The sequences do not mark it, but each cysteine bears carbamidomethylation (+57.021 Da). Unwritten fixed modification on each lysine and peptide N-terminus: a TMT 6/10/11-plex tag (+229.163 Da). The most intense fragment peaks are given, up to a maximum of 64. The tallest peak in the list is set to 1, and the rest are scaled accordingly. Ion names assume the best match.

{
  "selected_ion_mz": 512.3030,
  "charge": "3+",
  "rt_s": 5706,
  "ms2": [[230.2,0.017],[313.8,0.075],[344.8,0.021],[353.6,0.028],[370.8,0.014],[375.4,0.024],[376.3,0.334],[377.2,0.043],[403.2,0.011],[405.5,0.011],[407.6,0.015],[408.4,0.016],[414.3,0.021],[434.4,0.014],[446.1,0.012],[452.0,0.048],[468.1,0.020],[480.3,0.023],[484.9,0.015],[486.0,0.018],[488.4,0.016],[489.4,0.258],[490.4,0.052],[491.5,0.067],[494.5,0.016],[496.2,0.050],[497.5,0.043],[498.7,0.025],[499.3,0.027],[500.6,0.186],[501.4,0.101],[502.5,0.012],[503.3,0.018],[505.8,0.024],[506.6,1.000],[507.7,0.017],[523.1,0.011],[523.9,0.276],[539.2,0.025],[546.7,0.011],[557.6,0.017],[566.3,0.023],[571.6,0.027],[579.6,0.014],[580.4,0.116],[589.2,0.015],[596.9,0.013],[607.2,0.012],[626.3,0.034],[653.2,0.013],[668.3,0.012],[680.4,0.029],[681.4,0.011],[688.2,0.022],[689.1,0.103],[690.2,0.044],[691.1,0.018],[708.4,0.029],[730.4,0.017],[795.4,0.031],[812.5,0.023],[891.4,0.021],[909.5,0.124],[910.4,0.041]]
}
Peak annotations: 376.3: y1 +K; 489.4: y2 +I; 626.3: y3 +H; 313.8: y3^2; 414.3: y5^2 +SN; 708.4: b4; 795.4: b5 +S; 909.5: b6 +N; 523.9: b7^2 +H; 580.4: b8^2 +I; 891.4: b6-H2O; 506.6: p-H2O^3; 377.2: y1 13C; 490.4: y2 13C; 910.4: b6 13C
Suggested sequence: IYTTSNHIK (confidence 0.99)
Monoisotopic mass: 1533.8921 Da
Intensity explained: 64%
Backbone bonds with an ion: 5 of 8
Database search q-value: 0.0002
Organism: Rattus norvegicus
Observed mass: 1533.887 Da

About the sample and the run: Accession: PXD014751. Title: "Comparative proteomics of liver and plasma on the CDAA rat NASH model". The sample under study is from Rattus norvegicus. Recorded for this sample: strain: Han Wistar (RjHan:WI); time: 12 weeks on diet; diet: CDAA and CSAA animals mixed in one TMT plex. The proteins underwent trypsin digestion. These are CID spectra acquired on Orbitrap Fusion Lumos. The fragment scans are low resolution (about ±0.5 m/z).